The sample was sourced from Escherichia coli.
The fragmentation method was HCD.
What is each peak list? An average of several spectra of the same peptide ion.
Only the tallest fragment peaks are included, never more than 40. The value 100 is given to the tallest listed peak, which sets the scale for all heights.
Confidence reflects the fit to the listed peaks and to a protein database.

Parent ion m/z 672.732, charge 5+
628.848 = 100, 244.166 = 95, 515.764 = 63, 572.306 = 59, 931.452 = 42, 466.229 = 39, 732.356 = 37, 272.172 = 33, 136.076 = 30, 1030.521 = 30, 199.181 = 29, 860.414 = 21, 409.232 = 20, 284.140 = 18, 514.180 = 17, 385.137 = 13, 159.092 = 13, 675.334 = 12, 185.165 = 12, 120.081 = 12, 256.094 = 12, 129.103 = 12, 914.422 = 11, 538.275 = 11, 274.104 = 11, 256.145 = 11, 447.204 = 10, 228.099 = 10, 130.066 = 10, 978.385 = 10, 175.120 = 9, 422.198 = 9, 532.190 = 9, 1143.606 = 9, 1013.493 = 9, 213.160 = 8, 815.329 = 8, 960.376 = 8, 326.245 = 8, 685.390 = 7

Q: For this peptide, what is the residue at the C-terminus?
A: R = arginine.

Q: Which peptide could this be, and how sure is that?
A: DGTEEPWYVVDKDVENNILIVAQGHEHPR - high

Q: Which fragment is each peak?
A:
| m/z | ion |
|---|---|
| 175.12 | y1 |
| 272.17 | y2 |
| 409.23 | y3 |
| 538.28 | y4 |
| 675.33 | y5 |
| 732.36 | y6 |
| 860.41 | y7 |
| 931.45 | y8 |
| 466.23 | y8++ |
| 1030.52 | y9 |
| 515.76 | y9++ |
| 1143.61 | y10 |
| 572.31 | y10++ |
| 628.85 | y11++ |
| 685.39 | y12++ |
| 274.10 | b3 |
| 532.19 | b5 |
| 815.33 | b7 |
| 978.39 | b8 |
| 422.20 | y7-NH3++ |
| 914.42 | y8-NH3 |
| 1013.49 | y9-NH3 |
| 256.09 | b3-H2O |
| 385.14 | b4-H2O |
| 514.18 | b5-H2O |
| 960.38 | b8-H2O |
| 185.17 | internal IV-CO |
| 213.16 | internal IV |
| 256.15 | internal PW-CO |
| 284.14 | internal PW |
| 326.25 | internal LIV |
| 447.20 | internal PWY |
| 136.08 | Imm-Y |
| 159.09 | Imm-W |

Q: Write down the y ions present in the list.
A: y1, y2, y3, y4, y5, y6, y7, y8, y9, y10, y11 and y12.

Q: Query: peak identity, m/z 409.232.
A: The identity of the m/z 409.232 peak is y3: the last 3 residues (HPR), charge 1+.